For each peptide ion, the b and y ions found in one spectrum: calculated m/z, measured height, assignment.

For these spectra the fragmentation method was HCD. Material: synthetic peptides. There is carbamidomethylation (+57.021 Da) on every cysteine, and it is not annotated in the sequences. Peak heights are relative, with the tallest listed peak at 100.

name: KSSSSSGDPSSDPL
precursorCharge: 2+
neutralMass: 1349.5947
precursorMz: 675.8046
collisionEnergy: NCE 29
# MZ,Height,Annotation
229.155,100.0,y2
344.182,9.0,y3
460.701,2.0,b10 2+
561.731,2.0,b12 2+
564.262,2.0,b6
610.257,3.0,b13 2+
615.298,9.0,y6
736.311,36.0,b8
920.396,7.0,b10
1007.428,7.0,b11
1122.455,73.0,b12

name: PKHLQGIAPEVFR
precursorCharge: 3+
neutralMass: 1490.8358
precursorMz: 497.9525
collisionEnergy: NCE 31
# MZ,Height,Annotation
175.119,7.0,y1
226.155,3.0,b2
322.187,5.0,y2
324.179,68.0,y5 2+
331.193,4.0,b6 2+
359.698,7.0,y6 2+
363.214,1.0,b3
387.735,14.0,b7 2+
421.256,16.0,y3
423.253,10.0,b8 2+
476.298,3.0,b4
550.298,19.0,y4
604.357,5.0,b5
633.851,1.0,y11 2+
647.351,100.0,y5
661.378,7.0,b6
718.388,32.0,y6
774.462,8.0,b7
831.472,2.0,y7
845.499,11.0,b8
888.494,8.0,y8
1016.552,1.0,y9

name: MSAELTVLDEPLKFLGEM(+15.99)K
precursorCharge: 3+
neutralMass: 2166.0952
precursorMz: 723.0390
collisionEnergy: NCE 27
# MZ,Height,Annotation
147.113,4.0,y1
219.080,34.0,b2
290.117,14.0,b3
294.148,13.0,y2
419.159,24.0,b4
423.191,2.0,y3
434.733,1.0,y7 2+
480.212,10.0,y4
532.244,8.0,b5
539.802,9.0,y9 2+
593.296,6.0,y5
604.323,8.0,y10 2+
633.291,4.0,b6
661.837,13.0,y11 2+
718.379,41.0,y12 2+
740.365,10.0,y6
767.913,39.0,y13 2+
818.437,100.0,y14 2+
868.460,6.0,y7
874.979,65.0,y15 2+
939.500,41.0,y16 2+
975.019,70.0,y17 2+
1018.535,80.0,y18 2+
1078.597,16.0,y9
1207.639,8.0,y10
1322.666,11.0,y11
1435.750,10.0,y12
1534.819,2.0,y13

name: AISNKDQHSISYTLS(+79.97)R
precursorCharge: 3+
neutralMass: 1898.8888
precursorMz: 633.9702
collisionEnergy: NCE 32
# MZ,Height,Annotation
175.119,31.0,y1
185.128,100.0,b2
447.725,32.0,b8 2+
491.241,83.0,b9 2+
547.783,19.0,b10 2+
591.299,28.0,b11 2+
629.325,54.0,b6
757.384,39.0,b7
806.344,18.0,y6

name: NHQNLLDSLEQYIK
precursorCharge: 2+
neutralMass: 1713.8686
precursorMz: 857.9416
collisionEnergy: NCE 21
# MZ,Height,Annotation
147.113,24.0,y1
252.109,100.0,b2
260.197,32.0,y2
380.168,53.0,b3
551.319,26.0,y4
582.786,21.0,b10 2+
607.295,56.0,b5
720.379,33.0,b6
728.347,24.0,b12 2+
784.889,25.0,b13 2+
800.920,48.0,y13 2+
835.406,31.0,b7
880.477,61.0,y7
995.504,51.0,y8
1108.589,44.0,y9
1221.672,29.0,y10
1335.715,64.0,y11
1455.686,28.0,b12
1463.774,47.0,y12

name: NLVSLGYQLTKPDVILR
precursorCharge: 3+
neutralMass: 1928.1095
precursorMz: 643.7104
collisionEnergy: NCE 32
# MZ,Height,Annotation
175.119,9.0,y1
228.134,47.0,b2
288.203,2.0,y2
327.203,21.0,b3
401.287,1.0,y3
420.769,2.0,y7 2+
500.355,17.0,y4
527.835,2.0,y9 2+
591.864,10.0,y10 2+
673.396,12.0,y11 2+
701.906,49.0,y12 2+
712.435,58.0,y6
758.448,26.0,y13 2+
801.964,100.0,y14 2+
840.530,19.0,y7
851.499,78.0,y15 2+
941.578,44.0,y8
1054.662,32.0,y9
1182.720,19.0,y10
1402.805,7.0,y12

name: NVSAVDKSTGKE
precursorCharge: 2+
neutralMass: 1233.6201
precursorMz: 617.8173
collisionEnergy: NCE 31
# MZ,Height,Annotation
148.060,12.0,y1
214.119,55.0,b2
276.155,4.0,y2
301.151,7.0,b3
333.177,5.0,y3
372.188,7.0,b4
432.227,3.0,y8 2+
434.225,3.0,y4
467.746,2.0,y9 2+
471.256,4.0,b5
480.243,2.0,b10 2+
511.262,36.0,y10 2+
521.257,8.0,y5
544.291,7.0,b11 2+
560.796,9.0,y11 2+
586.283,5.0,b6
649.352,11.0,y6
764.378,19.0,y7
863.447,20.0,y8
902.458,3.0,b9
934.484,22.0,y9
1021.516,100.0,y10

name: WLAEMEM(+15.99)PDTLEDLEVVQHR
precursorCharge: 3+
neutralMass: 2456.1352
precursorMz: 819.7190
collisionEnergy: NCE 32
# MZ,Height,Annotation
175.119,49.2,y1
300.171,98.4,b2
312.178,47.6,y2
371.208,46.0,b3
440.236,92.0,y3
539.305,88.9,y4
631.291,11.1,b5
638.373,84.1,y5
669.854,15.9,y11 2+
767.416,93.7,y6
775.894,84.1,y13 2+
849.412,33.3,y14 2+
880.500,77.8,y7
907.369,12.7,b7
979.453,15.9,y16 2+
995.527,73.0,y8
1079.493,14.3,y18 2+
1124.569,82.5,y9
1237.654,44.4,y10
1338.701,38.1,y11
1550.781,100.0,y13

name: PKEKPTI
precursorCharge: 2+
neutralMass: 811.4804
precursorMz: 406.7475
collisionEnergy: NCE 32
# MZ,Height,Annotation
132.102,15.0,y1
226.155,27.0,b2
233.150,23.0,y2
290.676,3.0,b5 2+
330.202,100.0,y3
341.200,19.0,b6 2+
355.198,23.0,b3
358.221,10.0,y6 2+
458.297,21.0,y4
483.293,21.0,b4
587.340,35.0,y5
681.393,6.0,b6
715.435,70.0,y6